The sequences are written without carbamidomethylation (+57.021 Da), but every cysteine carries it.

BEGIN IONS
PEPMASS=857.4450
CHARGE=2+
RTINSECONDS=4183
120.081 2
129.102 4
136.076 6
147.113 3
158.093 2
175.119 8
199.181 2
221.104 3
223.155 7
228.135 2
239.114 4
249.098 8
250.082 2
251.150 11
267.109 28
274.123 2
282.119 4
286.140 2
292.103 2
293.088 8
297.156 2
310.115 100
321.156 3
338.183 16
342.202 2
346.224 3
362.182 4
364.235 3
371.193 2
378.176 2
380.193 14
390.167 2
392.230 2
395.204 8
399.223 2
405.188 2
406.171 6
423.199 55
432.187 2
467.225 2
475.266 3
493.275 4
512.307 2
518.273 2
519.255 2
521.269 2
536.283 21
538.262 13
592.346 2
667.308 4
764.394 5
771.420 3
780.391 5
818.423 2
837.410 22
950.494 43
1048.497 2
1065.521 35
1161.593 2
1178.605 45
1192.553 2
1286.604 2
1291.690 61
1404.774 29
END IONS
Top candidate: (carb)-EHLLLDLGLEAEYR (secure)
PTMs: carbamylation on the N-terminus | Precursor mass error: +1.2 ppm | Cleavages seen: 13 of 13 | Protein: Xaa-Pro aminopeptidase 1 (XPNPEP1, Q9NQW7) | Taxon: Homo sapiens | Neutral mass: 1712.875 Da
Fragment ions: {"310.115": "b2", "1291.690": "y11", "423.199": "b3", "1178.605": "y10", "950.494": "y8", "1065.521": "y9", "1404.774": "y12", "837.410": "y7", "536.283": "b4", "338.183": "y2", "538.262": "y4", "251.150": "HL internal", "395.204": "a3", "175.119": "y1", "223.155": "HL-CO internal", "136.076": "imm(Y)", "764.394": "b6", "780.391": "y6", "667.308": "y5", "282.119": "a2", "321.156": "y2-NH3", "771.420": "y13++", "364.235": "HLL internal", "467.225": "y3", "1048.497": "y9-NH3", "342.202": "LLD internal", "405.188": "b3-H2O", "292.103": "b2-H2O", "371.193": "GLEA internal", "399.223": "LDLG internal", "158.093": "y1-NH3", "286.140": "DLG internal", "518.273": "b4-H2O"}

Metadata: Organism: Homo sapiens. Proteolytic enzyme: trypsin. Fragmentation method: HCD.